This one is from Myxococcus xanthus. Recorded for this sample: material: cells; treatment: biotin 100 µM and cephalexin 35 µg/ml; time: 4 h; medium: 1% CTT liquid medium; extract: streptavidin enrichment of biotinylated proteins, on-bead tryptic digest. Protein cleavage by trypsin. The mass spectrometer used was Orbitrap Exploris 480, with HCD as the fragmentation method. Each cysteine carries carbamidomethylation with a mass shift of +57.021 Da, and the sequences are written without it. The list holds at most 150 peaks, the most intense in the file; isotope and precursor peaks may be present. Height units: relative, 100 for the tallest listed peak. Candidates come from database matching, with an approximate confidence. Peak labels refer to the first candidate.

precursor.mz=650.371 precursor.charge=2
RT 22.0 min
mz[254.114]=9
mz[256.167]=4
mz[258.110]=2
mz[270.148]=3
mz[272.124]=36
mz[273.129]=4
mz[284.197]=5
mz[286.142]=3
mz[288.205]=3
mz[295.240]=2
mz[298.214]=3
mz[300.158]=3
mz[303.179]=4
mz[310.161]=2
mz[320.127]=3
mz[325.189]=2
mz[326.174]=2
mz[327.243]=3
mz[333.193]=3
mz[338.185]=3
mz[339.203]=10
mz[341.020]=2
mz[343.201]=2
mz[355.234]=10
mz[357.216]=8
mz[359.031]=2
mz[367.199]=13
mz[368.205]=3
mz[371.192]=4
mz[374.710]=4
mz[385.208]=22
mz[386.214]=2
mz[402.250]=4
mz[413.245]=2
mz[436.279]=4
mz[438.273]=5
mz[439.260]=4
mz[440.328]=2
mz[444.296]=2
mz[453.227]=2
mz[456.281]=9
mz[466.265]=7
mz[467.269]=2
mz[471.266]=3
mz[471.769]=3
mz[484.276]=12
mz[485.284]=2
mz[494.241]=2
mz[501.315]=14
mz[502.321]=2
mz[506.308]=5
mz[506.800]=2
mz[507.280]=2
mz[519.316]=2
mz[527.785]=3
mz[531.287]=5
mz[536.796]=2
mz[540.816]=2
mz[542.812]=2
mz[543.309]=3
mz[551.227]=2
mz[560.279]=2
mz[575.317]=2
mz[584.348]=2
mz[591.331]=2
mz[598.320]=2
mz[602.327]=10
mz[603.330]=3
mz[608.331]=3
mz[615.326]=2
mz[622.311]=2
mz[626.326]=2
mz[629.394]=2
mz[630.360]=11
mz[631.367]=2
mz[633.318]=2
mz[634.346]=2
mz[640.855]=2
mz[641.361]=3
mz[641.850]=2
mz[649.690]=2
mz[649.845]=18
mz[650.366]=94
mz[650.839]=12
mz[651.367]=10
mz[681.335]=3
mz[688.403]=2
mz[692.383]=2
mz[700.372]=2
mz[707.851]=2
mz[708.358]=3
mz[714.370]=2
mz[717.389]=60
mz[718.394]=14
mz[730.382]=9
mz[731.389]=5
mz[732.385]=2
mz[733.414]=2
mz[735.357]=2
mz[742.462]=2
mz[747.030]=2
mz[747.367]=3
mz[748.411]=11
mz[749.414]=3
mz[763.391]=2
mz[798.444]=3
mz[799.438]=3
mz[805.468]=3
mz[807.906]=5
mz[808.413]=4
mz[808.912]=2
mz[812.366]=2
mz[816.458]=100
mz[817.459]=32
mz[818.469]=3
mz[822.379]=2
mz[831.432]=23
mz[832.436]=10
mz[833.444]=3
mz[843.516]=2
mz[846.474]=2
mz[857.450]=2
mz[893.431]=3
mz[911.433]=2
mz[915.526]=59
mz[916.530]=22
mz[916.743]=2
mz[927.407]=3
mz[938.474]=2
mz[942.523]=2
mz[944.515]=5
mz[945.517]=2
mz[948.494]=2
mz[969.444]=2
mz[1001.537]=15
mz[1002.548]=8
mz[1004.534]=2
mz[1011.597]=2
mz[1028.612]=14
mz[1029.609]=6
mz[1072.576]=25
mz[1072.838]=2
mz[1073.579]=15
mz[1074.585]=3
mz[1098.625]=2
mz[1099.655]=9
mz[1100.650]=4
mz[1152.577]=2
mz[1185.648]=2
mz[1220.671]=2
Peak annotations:
m/z 288.21: y2
m/z 444.30: y4
m/z 501.32: y5
m/z 630.36: y6
m/z 717.39: y7
m/z 816.46: y8
m/z 915.53: y9
m/z 1028.61: y10
m/z 1099.66: y11
m/z 272.12: b3
m/z 385.21: b4
m/z 484.28: b5
m/z 798.44: y8-H2O
m/z 254.11: b3-H2O
m/z 367.20: b4-H2O
m/z 466.27: b5-H2O
m/z 357.22: a4
m/z 456.28: a5
m/z 641.36: precursor-H2O 2+
m/z 650.37: precursor 2+
m/z 256.17: int. AAL
m/z 284.20: int. ALV
m/z 355.23: int. AALV
m/z 273.13: b3 13C
m/z 368.21: b4-H2O 13C
m/z 386.21: b4 13C
m/z 467.27: b5-H2O 13C
m/z 485.28: b5 13C
m/z 502.32: y5 13C
m/z 631.37: y6 13C
m/z 718.39: y7 13C
m/z 817.46: y8 13C
m/z 818.47: y8 13C2
m/z 916.53: y9 13C
m/z 1029.61: y10 13C
m/z 1100.65: y11 13C
Hits:
1) EAALVVSEGGVLR [90%]
Modified residues: none | Chemical formula: C56H98N16O19 | Calculated monoisotopic mass: 1298.7194 Da | Share of listed intensity explained: 59% | Bonds covered: 9 of 12 | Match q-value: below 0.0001 | Taxon: Myxococcus xanthus | Measured neutral mass: 1298.727 Da | Order not fixed by the main ion series: E1-A2, G10-V11, L12-R13